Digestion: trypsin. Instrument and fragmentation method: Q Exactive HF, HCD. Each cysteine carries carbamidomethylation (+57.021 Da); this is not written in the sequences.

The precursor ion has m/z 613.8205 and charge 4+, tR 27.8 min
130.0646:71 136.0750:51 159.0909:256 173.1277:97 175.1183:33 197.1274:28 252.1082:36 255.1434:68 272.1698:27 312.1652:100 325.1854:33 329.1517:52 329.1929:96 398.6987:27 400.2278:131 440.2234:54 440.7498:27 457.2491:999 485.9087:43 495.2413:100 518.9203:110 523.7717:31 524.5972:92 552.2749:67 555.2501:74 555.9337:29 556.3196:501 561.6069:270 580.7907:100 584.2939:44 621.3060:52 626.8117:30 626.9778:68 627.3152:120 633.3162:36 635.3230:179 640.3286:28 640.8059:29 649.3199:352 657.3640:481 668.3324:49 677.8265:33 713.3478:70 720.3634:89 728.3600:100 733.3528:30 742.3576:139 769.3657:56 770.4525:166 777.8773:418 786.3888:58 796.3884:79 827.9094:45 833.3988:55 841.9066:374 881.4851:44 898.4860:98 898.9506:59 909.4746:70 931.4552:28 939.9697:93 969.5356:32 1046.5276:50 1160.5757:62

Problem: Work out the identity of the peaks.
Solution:
immonium W: 159.0909
y(1): 175.1183
int HN: 252.1082
y(2)-17: 255.1434
y(2): 272.1698
y(3)-17: 312.1652
b(3): 329.1517
y(3): 329.1929
b(7)^2+: 398.6987
y(4): 400.2278
y(5)-17: 440.2234
y(9)-18^2+: 440.7498
y(5): 457.2491
b(12)^3+: 495.2413
b(13)^3+: 518.9203
b(9)^2+: 523.7717
b(5): 555.2501
y(6): 556.3196
b(14)^3+: 561.6069
b(10)^2+: 580.7907
b(11)-17^2+: 640.8059
b(11)^2+: 649.3199
y(7): 657.3640
b(6): 668.3324
b(12)-18^2+: 733.3528
b(12)^2+: 742.3576
b(13)-17^2+: 769.3657
y(8): 770.4525
b(13)^2+: 777.8773
b(7): 796.3884
b(14)-17^2+: 833.3988
b(14)^2+: 841.9066
y(9)-17: 881.4851
b(8): 909.4746
b(16)-18^2+: 939.9697
y(10): 969.5356
b(9): 1046.5276
b(10): 1160.5757

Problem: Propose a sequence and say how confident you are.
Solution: DGRPEIQLHNHWAQLTVGAGPR, probability 99%

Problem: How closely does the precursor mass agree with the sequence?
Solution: The theoretical m/z is 613.8203, which gives an error of +0.4 ppm.